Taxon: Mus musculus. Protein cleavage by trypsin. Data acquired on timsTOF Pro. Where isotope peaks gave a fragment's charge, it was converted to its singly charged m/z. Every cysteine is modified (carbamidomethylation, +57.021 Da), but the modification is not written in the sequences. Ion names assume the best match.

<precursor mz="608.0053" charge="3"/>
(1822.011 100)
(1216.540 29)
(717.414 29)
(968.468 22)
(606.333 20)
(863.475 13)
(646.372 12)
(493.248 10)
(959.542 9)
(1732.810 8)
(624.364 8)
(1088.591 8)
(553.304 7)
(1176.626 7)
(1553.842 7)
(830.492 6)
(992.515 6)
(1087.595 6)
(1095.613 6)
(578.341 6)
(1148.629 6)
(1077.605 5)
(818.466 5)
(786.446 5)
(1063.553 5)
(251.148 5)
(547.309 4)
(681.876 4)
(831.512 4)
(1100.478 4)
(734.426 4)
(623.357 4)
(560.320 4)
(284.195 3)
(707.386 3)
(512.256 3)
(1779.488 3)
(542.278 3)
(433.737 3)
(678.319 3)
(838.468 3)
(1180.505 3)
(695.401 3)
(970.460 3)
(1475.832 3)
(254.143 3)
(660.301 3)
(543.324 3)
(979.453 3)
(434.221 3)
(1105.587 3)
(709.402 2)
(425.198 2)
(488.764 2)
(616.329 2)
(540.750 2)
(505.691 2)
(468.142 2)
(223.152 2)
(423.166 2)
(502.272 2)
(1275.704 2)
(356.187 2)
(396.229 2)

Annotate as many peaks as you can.
y4 434.221 | y5 +L 547.309 | y6 +V 646.372 | y7 +A 717.414 | y8 +I 830.492 | y9 +E 959.542 | y10 +E 1088.591 | y14²⁺ 786.446 | b2 +HL 251.148 | b4 +QN 493.248 | b5 +L 606.333 | b6 +K 734.426 | b7 +E 863.475 | b8 +E 992.515 | b9 +I 1105.587 | b9²⁺ 553.304 | b10 +A 1176.626 | b11 +V 1275.704 | b13 +LS 1475.832 | b15²⁺ +AE 838.468 | y14-H2O 1553.842 | b9-H2O 1087.595 | a2 223.152 | a5 578.341 | a9 1077.605 | precursor 1822.011 | IAV internal 284.195

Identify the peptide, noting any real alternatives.
HLQNLKEEIAVLSAEK
Estimated confidence: near certain, 99%

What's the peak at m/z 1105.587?
mz=1105.587; ion=b9; description=the first 9 residues (HLQNLKEEI), charge 1+

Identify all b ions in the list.
b2, b4, b5, b6, b7, b8, b9, b10, b11, b13 and b15.